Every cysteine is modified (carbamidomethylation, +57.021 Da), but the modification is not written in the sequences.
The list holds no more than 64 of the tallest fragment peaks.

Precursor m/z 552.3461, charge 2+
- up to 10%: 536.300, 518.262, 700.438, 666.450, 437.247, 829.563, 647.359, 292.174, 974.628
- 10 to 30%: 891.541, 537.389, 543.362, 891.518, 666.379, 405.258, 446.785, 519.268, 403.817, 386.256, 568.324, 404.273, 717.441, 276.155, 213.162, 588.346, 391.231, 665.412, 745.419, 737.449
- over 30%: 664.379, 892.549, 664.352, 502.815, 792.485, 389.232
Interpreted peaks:
276.155 → y2
664.379 → y5
792.485 → y6
891.541 → y7
502.815 → y8^2+
213.162 → b2
537.389 → b5
700.438 → b6
647.359 → y5-17
Possible sequences:
1. VLVKPYKEK, 0.98
Modifications: none | Elemental formula: C53H90N12O13 | Calculated mass: 1102.6750 Da | Precursor error: +2.4 ppm | Matched intensity: 37% | Cleavages seen: 7 of 8 | Order not fixed by the main ion series: E8-K9

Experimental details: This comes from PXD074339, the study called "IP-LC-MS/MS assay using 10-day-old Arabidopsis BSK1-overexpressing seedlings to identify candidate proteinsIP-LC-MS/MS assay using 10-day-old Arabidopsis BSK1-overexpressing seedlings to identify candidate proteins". Biological source: Arabidopsis thaliana. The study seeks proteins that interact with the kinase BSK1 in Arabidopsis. Recorded for this sample: material: seedlings; time: 10 days; extract: anti-GFP immunoprecipitation. Protein digestion was performed with trypsin. The spectra come from timsTOF Pro, and fragmentation was by CID.